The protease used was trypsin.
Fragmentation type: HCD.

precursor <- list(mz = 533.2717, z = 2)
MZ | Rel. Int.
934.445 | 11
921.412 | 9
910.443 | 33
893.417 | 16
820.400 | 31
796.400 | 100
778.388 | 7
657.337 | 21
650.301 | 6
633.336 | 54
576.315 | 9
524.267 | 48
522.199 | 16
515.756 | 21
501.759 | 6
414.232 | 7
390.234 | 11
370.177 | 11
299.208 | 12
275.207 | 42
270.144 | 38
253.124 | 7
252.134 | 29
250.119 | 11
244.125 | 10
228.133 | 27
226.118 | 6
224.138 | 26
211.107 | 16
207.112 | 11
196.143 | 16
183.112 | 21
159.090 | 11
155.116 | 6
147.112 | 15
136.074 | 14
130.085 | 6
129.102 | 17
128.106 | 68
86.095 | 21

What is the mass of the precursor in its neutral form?
In daltons, 1064.529, from (m/z − 1.00728) × 2.

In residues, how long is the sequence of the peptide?
8 residues long.

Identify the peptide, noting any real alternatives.
[+42.0106]-LNYGWDKK
P(correct): 85%

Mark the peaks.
{"86.10": "imm(L/I)", "128.11": "a1", "129.10": "y1-H2O", "130.09": "y1-NH3", "136.07": "imm(Y)", "147.11": "y1", "159.09": "imm(W)", "252.13": "b2-H2O", "270.14": "b2", "275.21": "y2", "390.23": "y3", "522.20": "YGWD internal", "524.27": "p-H2O++", "576.32": "y4", "633.34": "y5", "778.39": "y6-H2O", "796.40": "y6", "893.42": "y7-NH3", "910.44": "y7"}

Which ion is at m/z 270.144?
That's b2 at m/z 270.144, in other words the first 2 residues (LN), charge 1+.

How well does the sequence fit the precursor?
m/z calculated: 533.2718. Resulting error: -0.2 ppm.